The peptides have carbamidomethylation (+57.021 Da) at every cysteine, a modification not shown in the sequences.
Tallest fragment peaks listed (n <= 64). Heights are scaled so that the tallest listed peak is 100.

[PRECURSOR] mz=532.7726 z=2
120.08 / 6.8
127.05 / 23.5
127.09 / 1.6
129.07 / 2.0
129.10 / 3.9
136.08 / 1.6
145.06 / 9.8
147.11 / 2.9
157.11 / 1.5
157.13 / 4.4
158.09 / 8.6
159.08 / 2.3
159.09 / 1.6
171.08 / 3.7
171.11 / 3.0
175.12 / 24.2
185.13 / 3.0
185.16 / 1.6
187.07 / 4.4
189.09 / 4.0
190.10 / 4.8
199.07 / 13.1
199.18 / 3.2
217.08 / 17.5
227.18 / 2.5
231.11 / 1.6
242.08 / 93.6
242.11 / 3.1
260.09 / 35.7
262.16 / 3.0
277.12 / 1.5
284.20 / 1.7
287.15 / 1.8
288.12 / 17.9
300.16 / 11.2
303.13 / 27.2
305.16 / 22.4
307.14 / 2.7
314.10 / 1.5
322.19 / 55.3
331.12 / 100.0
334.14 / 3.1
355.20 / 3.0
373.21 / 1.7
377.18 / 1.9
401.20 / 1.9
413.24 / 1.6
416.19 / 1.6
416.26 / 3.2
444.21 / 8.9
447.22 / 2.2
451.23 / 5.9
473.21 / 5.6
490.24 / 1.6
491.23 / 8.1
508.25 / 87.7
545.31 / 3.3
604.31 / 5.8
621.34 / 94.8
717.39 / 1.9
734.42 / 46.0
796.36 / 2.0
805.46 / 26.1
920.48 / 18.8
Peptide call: (carb)-TDALLGEFR (0.99)
Calculated mass: 1063.5298 Da | Error: +0.8 ppm | Observed mass: 1063.531 Da
Peaks accounted for: 331.12 b3 | 621.34 y5 | 242.08 b2-H2O | 508.25 y4 | 322.19 y2 | 734.42 y6 | 260.09 b2 | 303.13 a3 | 805.46 y7 | 175.12 y1 | 305.16 y2-NH3 | 920.48 y8 | 300.16 internal DAL | 145.06 b1 | 444.21 b4 | 158.09 y1-NH3 | 491.23 y4-NH3 | 120.08 imm(F) | 451.23 y3 | 604.31 y5-NH3 | 157.13 internal AL-CO | 187.07 internal DA | 199.18 internal LL-CO | 334.14 internal GEF | 171.11 internal LG | 185.13 internal AL | 227.18 internal LL | 159.08 internal DA-CO | 447.22 internal LGEF | 717.39 y6-NH3 | 284.20 internal LLG | 413.24 internal DALL | 490.24 y4-H2O | 157.11 y1-H2O | 277.12 internal EF

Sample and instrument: Sample origin: Homo sapiens. Experimental condition: clinical group: histologically normal; time: adult; material: monocytes; extract: basic reversed-phase peptide fractionation; method: basic reversed-phase fractionation, LTQ Orbitrap Elite; fraction: 08. The proteins were cleaved with trypsin. MS/MS fragmentation: HCD.